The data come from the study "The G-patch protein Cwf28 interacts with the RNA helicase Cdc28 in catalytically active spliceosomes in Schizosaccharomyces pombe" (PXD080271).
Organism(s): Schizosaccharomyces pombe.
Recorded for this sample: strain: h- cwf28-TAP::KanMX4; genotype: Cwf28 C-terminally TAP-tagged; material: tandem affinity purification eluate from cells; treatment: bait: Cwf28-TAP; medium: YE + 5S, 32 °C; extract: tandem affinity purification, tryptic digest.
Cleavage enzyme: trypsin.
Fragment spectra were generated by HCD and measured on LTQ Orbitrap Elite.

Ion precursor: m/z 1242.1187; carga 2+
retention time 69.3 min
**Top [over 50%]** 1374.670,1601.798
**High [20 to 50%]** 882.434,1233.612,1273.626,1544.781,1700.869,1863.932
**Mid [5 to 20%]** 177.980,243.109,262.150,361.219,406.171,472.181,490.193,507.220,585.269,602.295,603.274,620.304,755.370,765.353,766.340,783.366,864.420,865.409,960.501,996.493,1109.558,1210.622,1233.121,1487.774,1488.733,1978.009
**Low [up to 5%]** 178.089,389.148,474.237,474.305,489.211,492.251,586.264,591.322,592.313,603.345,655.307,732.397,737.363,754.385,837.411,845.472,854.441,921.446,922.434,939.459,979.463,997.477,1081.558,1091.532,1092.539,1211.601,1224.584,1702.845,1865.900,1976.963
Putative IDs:
1. QNYTLYVGGITPTDDIEEIVSR 99%
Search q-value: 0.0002 | Protein: Pre-mRNA-splicing factor cwf2 (cwf2, P87126) | Location: 172-193 | Taxon: Schizosaccharomyces pombe
Explained peaks:
mz,ion
1601.798,y15+
1374.670,y12+
1273.626,y11+
1700.869,y16+
1863.932,y17+
1233.612,precursor-NH3++
1544.781,y14+
882.434,b7+
865.409,b7-NH3+
766.340,b6-NH3+
783.366,b6+
603.274,b5-NH3+
1233.121,precursor-H2O++
620.304,b5+
602.295,b5-H2O+
1109.558,b10+
507.220,b4+
864.420,b7-H2O+
361.219,y3+
262.150,y2+
490.193,b4-NH3+
243.109,b2+
1210.622,b11+
765.353,b6-H2O+
406.171,b3+
755.370,a6+
960.501,y8+
489.211,b4-H2O+
922.434,b8-NH3+
939.459,b8+
854.441,a7+
845.472,y7+
592.313,a5+
1092.539,b10-NH3+
474.305,y4+
389.148,b3-NH3+
921.446,b8-H2O+
603.345,y5+